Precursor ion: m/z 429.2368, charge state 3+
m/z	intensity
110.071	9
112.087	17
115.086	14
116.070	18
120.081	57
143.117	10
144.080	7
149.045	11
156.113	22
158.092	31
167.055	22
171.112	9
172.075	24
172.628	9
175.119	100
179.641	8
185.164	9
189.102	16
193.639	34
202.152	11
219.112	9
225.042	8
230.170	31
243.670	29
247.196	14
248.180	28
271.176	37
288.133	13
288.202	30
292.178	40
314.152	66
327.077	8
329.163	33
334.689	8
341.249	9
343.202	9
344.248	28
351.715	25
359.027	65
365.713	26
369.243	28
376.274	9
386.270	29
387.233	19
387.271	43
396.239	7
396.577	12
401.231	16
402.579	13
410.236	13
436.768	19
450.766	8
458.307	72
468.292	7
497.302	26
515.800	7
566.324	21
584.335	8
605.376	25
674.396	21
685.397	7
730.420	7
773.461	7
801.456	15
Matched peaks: 175.12 is y1 +R; 288.20 is y2 +L; 387.27 is y3 +V; 458.31 is y4 +A; 605.38 is y5 +F; 386.27 is b1 +(+229.16)-R; 193.64 is b1 2+; 158.09 is y1-NH3; 271.18 is y2-NH3; 674.40 is y6-H3PO4; 497.30 is b2-NH3; 292.18 is b3-H3PO4 2+; 730.42 is b4-H3PO4; 365.71 is b4-H3PO4 2+; 801.46 is b5-H3PO4; 401.23 is b5-H3PO4 2+; 450.77 is b6-H3PO4 2+; 396.58 is precursor-H3PO4 3+; 143.12 is internal-AV-CO; 171.11 is internal-AV; 219.11 is internal-FA; 112.09 is imm R-NH3; 120.08 is imm F; 230.17 is whole tag
Peptide: (+229.16)-RQS(+79.97)FAVLR
Confidence in the match: 0.99
PTMs: a TMT 6/10/11-plex tag on the N-terminus and phosphorylation on S3 | Calculated monoisotopic mass: 1284.6907 Da | Precursor mass error: -1.6 ppm | Cleavages seen: 6 of 7 | Protein match: Protein phosphatase Slingshot homolog 3 (SSH3, Q8TE77) | Measured neutral mass: 1284.689 Da

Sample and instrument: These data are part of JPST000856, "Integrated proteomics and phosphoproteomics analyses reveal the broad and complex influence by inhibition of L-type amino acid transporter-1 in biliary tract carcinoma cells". This one is from Homo sapiens. Experimental condition: strain: KKU-213; material: biliary tract cancer cells; extract: IMAC phosphopeptide enrichment. Protease: trypsin. Instrument | Q Exactive.